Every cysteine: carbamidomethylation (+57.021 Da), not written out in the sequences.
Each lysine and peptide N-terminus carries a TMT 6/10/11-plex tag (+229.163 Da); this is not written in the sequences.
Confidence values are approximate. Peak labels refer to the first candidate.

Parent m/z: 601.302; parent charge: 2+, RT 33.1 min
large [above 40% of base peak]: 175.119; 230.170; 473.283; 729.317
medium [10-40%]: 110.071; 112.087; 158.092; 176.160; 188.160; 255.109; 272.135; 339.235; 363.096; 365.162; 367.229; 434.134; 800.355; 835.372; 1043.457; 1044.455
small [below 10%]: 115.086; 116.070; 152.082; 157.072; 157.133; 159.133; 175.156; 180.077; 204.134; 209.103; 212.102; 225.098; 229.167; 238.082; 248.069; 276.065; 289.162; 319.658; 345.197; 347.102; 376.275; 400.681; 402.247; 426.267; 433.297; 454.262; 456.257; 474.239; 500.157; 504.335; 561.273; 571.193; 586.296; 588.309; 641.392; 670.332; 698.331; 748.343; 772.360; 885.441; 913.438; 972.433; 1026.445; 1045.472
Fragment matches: 175.119: y1, 289.162: y2, 402.247: y3, 473.283: y4, 588.309: y5, 748.343: y6, 835.372: y7, 367.229: b1, 454.262: b2, 729.317: b4, 365.162: b4 2+, 800.355: b5, 400.681: b5 2+, 913.438: b6, 158.092: y1-NH3, 272.135: y2-NH3, 456.257: y4-NH3, 339.235: a1, 426.267: a2, 586.296: a3, 772.360: a5, 885.441: a6, 248.069: SC internal, 276.065: CD internal, 347.102: CDA internal, 363.096: SCD internal, 434.134: SCDA internal, 110.071: Imm-H, 112.087: Imm-R-NH3, 230.170: tag ion
ID: HSCDALNR, very high
Mods: only the fixed ones | Calculated mass: 1200.5872 Da | Intensity explained: 66% | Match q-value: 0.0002 | Protein: Pyridoxal-dependent decarboxylase domain-containing protein 1 (PDXDC1, Q6P996) | Protein positions: 423-430 | Taxon: Homo sapiens | Order not shown by the fragments: none

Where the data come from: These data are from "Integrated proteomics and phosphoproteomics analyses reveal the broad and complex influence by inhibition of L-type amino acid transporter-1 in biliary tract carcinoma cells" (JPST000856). Organism of origin: Homo sapiens. Sample details: strain: KKU-100; material: biliary tract cancer cells; extract: whole proteome. Proteolysis was carried out with trypsin. MS instrument: Q Exactive.